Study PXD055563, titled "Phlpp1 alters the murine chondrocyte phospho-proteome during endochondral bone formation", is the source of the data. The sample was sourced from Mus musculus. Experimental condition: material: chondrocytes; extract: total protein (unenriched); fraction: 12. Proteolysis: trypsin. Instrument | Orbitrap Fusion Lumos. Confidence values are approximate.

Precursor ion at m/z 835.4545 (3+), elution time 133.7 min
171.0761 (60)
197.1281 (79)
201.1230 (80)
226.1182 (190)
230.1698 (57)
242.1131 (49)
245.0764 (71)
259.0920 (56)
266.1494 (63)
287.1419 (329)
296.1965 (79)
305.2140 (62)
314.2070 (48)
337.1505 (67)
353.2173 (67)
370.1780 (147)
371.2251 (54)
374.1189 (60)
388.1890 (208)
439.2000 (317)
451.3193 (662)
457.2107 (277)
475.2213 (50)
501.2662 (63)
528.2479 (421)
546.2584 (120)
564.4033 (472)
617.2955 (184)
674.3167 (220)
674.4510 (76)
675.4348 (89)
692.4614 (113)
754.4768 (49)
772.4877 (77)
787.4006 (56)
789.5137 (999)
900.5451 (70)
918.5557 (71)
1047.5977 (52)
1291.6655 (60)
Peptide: [+42.0106]-MITSAAGIISLLDEEEPQLK[+304.2071], 99%
Modifications: acetylation on the N-terminus and a TMTpro tag on K20
Theoretical neutral mass: 2503.3416 Da
Share of listed intensity explained: 86%
Bonds covered: 14 of 19
Source protein: 26S proteasome non-ATPase regulatory subunit 1 (Psmd1, Q3TXS7)
Taxon: Mus musculus
Neutral mass: 2503.342 Da
Stretches of unproven order: M1-I2, I9-L12, D13-E14
Marked peaks:
- 789.5137: y(4)+
- 451.3193: y(1)+
- 564.4033: y(2)+
- 528.2479: b(5)-H2O+
- 287.1419: b(2)+
- 457.2107: b(4)-H2O+
- 674.3167: b(7)+
- 388.1890: b(3)+
- 226.1182: internal-PQ
- 617.2955: b(6)+
- 370.1780: b(3)-H2O+
- 546.2584: b(5)+
- 692.4614: y(3)+
- 675.4348: y(3)-NH3+
- 201.1230: internal-IS
- 296.1965: internal-IIS-H2O
- 772.4877: y(4)-NH3+
- 674.4510: y(3)-H2O+
- 918.5557: y(5)+
- 245.0764: internal-DE
- 900.5451: y(5)-H2O+
- 305.2140: intact tag
- 374.1189: internal-DEE
- 1291.6655: y(8)+
- 787.4006: b(8)+
- 259.0920: internal-EE
- 371.2251: internal-GIIS
- 1047.5977: y(6)+
- 475.2213: b(4)+
- 314.2070: internal-IIS